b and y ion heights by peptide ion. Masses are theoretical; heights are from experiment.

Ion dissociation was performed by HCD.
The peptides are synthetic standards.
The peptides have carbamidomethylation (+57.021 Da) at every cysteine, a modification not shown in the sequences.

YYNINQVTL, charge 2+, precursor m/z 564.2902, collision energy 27
132.1019 : 64 y1
233.1496 : 100 y2
327.1339 : 22 b2
441.1768 : 31 b3
554.2609 : 16 b4
668.3038 : 16 b5
796.3624 : 53 b6
895.4308 : 20 b7

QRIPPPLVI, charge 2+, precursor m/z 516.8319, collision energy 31
132.1019 : 11 y1
231.1703 : 20 y2
248.1555 : 19 b4²⁺
296.6819 : 47 b5²⁺
345.2083 : 44 b6²⁺
398.2510 : 14 b3
401.7503 : 8 b7²⁺
451.2845 : 3 b8²⁺
538.3599 : 4 y5
802.4934 : 100 b7
901.5618 : 9 b8

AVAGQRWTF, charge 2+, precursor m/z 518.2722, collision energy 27
166.0863 : 16 y1
171.1128 : 34 b2
242.1499 : 6 b3
267.1339 : 7 y2
299.1714 : 1 b4
369.1901 : 1 y5²⁺
385.2088 : 1 b7²⁺
397.7008 : 1 y6²⁺
427.2299 : 1 b5
433.2194 : 11 y7²⁺
435.7327 : 2 b8²⁺
453.2133 : 1 y3
482.7536 : 2 y8²⁺
583.3311 : 3 b6
609.3143 : 5 y4
737.3729 : 6 y5
769.4104 : 6 b7
794.3944 : 30 y6
865.4315 : 100 y7
870.4581 : 9 b8
964.4999 : 1 y8